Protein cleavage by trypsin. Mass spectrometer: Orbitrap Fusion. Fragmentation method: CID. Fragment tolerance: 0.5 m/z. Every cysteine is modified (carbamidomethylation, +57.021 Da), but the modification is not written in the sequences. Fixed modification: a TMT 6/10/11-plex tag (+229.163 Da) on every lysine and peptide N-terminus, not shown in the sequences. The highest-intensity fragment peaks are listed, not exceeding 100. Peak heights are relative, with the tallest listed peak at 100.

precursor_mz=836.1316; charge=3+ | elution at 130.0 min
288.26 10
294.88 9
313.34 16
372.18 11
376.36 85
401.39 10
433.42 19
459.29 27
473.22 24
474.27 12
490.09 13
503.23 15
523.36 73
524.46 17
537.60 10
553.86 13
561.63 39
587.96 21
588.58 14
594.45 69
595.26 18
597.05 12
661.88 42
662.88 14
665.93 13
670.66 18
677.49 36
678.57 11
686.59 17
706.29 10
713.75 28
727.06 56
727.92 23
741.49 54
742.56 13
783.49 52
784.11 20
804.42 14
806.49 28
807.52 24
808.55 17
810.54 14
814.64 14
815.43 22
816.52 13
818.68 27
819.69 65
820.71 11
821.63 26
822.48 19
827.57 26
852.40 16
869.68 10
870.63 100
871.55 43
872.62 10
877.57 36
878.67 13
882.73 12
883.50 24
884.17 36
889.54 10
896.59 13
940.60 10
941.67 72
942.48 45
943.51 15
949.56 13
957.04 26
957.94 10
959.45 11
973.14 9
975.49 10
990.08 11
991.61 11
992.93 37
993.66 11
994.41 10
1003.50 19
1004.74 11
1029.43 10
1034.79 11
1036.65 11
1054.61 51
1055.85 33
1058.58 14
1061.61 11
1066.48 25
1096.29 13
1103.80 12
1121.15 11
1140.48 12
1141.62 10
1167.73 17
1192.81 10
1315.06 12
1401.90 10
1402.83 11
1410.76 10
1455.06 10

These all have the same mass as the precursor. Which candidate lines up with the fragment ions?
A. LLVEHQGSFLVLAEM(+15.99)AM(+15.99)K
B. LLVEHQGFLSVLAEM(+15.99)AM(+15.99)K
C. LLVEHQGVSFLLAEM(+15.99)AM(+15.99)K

C, LLVEHQGVSFLLAEM(+15.99)AM(+15.99)K.

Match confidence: confident
Peak labels: 376.36 y1, 523.36 y2, 594.45 y3, 741.49 y4, 870.63 y5, 941.67 y6, 1054.61 y7, 1167.73 y8, 1401.90 y10, 821.63 b5, 949.56 b6, 1192.81 b9, 597.05 b9 2+, 670.66 b10 2+, 727.06 b11 2+, 783.49 b12 2+, 883.50 b14 2+, 957.04 b15 2+, 992.93 b16 2+, 1036.65 y7-H2O, 524.46 y2 isotope, 595.26 y3 isotope, 742.56 y4 isotope, 871.55 y5 isotope, 942.48 y6 isotope